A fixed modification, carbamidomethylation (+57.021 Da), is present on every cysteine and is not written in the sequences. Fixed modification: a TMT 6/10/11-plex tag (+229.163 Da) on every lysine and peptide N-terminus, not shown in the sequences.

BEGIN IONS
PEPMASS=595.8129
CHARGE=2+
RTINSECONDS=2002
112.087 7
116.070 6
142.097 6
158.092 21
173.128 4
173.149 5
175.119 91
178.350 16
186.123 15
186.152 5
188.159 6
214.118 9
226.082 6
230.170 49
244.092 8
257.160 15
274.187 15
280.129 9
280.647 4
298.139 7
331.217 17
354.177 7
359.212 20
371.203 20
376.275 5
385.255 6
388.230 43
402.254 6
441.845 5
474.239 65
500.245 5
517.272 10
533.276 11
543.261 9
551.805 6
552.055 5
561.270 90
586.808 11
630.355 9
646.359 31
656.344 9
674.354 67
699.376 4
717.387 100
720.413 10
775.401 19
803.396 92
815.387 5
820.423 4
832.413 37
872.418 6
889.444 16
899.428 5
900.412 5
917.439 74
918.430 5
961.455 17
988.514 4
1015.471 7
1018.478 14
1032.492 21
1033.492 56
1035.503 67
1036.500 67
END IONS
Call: EDSIENVR
Certainty: confident, 99%
Modifications: only the fixed ones; Calculated monoisotopic mass: 1189.6142 Da; Error: -2.5 ppm; Bond coverage: 7 of 7; Taxon: Homo sapiens
Assigned peaks: immonium R-NH3 at 112.087, y1-NH3 at 158.092, y1 at 175.119, internal NV-CO at 186.123, internal NV at 214.118, internal EN-H2O at 226.082, whole tag at 230.170, internal EN at 244.092, y2-NH3 at 257.160, y2 at 274.187, a1 at 331.217, b1 at 359.212, y3-NH3 at 371.203, y3 at 388.230, b2 at 474.239, y4-NH3 at 500.245, y4 at 517.272, a3 at 533.276, b3-H2O at 543.261, b3 at 561.270, parent-H2O(2+) at 586.808, y5 at 630.355, a4 at 646.359, b4-H2O at 656.344, b4 at 674.354, y6-H2O at 699.376, y6 at 717.387, a5 at 775.401, b5 at 803.396, y7-NH3 at 815.387, y7 at 832.413, a6 at 889.444, b6-H2O at 899.428, b6-NH3 at 900.412, b6 at 917.439

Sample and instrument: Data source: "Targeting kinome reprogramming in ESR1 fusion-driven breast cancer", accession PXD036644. Organisms in this study: Homo sapiens and Mus musculus. The sample: material: patient-derived xenograft tumor; clinical group: ER-positive breast cancer; fraction: 04. The digest was prepared with trypsin. Spectra from LTQ Orbitrap, fragmentation method HCD.